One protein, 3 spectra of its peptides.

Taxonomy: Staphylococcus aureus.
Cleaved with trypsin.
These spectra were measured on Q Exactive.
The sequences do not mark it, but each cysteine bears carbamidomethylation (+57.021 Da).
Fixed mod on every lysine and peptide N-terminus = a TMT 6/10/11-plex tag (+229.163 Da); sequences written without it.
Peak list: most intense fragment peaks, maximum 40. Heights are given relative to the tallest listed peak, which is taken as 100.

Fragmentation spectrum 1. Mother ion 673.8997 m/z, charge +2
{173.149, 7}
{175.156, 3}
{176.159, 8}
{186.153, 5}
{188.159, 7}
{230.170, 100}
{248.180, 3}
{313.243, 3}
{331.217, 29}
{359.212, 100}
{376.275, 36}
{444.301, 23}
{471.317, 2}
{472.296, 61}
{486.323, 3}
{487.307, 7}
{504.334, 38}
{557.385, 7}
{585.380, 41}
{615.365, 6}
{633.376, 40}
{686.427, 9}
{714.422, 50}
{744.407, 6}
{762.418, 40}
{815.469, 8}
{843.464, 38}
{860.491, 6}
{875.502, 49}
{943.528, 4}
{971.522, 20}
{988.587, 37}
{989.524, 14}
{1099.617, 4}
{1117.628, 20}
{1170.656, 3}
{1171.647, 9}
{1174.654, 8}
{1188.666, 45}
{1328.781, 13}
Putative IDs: {"EILEEQK": "very high, 99%"}
Matched peaks:
376.275  y1
504.334  y2
633.376  y3
762.418  y4
875.502  y5
988.587  y6
359.212  b1
472.296  b2
585.380  b3
714.422  b4
843.464  b5
971.522  b6
486.323  y2-H2O
487.307  y2-NH3
615.365  y3-H2O
744.407  y4-H2O
331.217  a1
444.301  a2
557.385  a3
686.427  a4
815.469  a5
943.528  a6
230.170  tag ion

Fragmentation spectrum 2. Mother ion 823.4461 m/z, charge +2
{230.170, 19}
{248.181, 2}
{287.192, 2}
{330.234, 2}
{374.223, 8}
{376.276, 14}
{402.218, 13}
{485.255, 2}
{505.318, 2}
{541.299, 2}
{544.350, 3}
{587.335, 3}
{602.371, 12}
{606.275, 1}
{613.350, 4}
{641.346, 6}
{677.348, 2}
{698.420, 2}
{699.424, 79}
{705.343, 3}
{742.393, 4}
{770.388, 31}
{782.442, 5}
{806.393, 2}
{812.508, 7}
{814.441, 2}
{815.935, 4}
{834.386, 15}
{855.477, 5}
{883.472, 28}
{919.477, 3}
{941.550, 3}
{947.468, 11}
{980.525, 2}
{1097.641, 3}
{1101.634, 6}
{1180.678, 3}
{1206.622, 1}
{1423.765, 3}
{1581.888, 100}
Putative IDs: {"GDM(+15.99)GVEIPPEK": "very high, 99%"}
Matched peaks:
376.276  y1
505.318  y2
602.371  y3
699.424  y4
812.508  y5
941.550  y6
1097.641  y8
287.192  b1
402.218  b2
606.275  b4
705.343  b5
834.386  b6
947.468  b7
1180.678  y9-CH4SO
485.255  b3-CH4SO
641.346  b5-CH4SO
770.388  b6-CH4SO
883.472  b7-CH4SO
980.525  b8-CH4SO
1206.622  b10-CH4SO
374.223  a2
677.348  a5
806.393  a6
919.477  a7
814.441  precursor-H2O²⁺
230.170  tag ion

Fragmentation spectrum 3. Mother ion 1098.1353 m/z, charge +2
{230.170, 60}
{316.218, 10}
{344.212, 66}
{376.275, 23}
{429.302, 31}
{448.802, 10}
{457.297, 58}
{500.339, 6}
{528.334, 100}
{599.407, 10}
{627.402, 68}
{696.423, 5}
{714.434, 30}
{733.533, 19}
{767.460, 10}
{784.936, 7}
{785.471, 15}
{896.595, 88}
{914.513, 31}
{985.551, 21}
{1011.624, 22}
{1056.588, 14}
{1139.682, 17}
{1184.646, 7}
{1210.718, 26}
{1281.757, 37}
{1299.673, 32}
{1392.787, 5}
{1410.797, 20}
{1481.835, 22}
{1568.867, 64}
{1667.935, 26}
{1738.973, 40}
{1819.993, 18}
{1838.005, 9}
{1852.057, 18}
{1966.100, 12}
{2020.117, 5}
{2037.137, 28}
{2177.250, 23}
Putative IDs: {"NIAVSAEAAQDYKK": "very high, 99%"}
Matched peaks:
376.275  y1
733.533  y2
896.595  y3
1011.624  y4
1139.682  y5
1210.718  y6
1281.757  y7
1410.797  y8
1481.835  y9
1568.867  y10
784.936  y10²⁺
1667.935  y11
1738.973  y12
1852.057  y13
344.212  b1
457.297  b2
528.334  b3
627.402  b4
714.434  b5
785.471  b6
914.513  b7
985.551  b8
1056.588  b9
1184.646  b10
1299.673  b11
1819.993  b13
1392.787  y8-H2O
696.423  b5-H2O
767.460  b6-H2O
316.218  a1
429.302  a2
500.339  a3
599.407  a4
230.170  tag ion

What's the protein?
Pyruvate kinase (pyk, Q99TG5).

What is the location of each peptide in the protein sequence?
EILEEQK (205-211), GDMGVEIPPEK (244-254), NIAVSAEAAQDYKK (329-342).

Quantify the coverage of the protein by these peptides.
5% (32 of 585 residues).